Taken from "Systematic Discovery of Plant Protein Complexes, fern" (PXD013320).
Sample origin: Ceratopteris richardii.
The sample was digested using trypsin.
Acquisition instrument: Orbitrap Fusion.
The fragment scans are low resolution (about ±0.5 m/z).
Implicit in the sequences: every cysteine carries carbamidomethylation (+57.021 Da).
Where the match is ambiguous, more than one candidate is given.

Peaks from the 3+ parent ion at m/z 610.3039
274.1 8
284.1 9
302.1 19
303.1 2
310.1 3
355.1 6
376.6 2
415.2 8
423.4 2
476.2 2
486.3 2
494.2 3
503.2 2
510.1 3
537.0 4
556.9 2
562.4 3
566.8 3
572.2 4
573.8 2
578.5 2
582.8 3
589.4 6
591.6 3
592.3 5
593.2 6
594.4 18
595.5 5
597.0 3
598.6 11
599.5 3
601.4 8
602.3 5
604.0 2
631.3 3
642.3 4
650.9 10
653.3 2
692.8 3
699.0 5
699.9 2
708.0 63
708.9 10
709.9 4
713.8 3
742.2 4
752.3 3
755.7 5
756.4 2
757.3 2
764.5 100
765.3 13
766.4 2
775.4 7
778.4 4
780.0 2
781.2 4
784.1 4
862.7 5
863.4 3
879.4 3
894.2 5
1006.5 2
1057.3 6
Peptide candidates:
1. DWINLDTLQHAFEAR 0.99
Modified residues: none; Elemental formula: C82H121N23O25; Monoisotopic mass: 1827.8904 Da; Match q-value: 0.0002; Protein: Acyl-coenzyme A oxidase (KP509_03G028100, A0A8T2V624); Protein's organism: Ceratopteris richardii
Marked peaks: y5 = 593.2 | y10(2+) = 594.4 | y11(2+) = 650.9 | y12(2+) = 708.0 | y13(2+) = 764.5 | b2 = 302.1 | b3 = 415.2 | b2-H2O = 284.1 | a2 = 274.1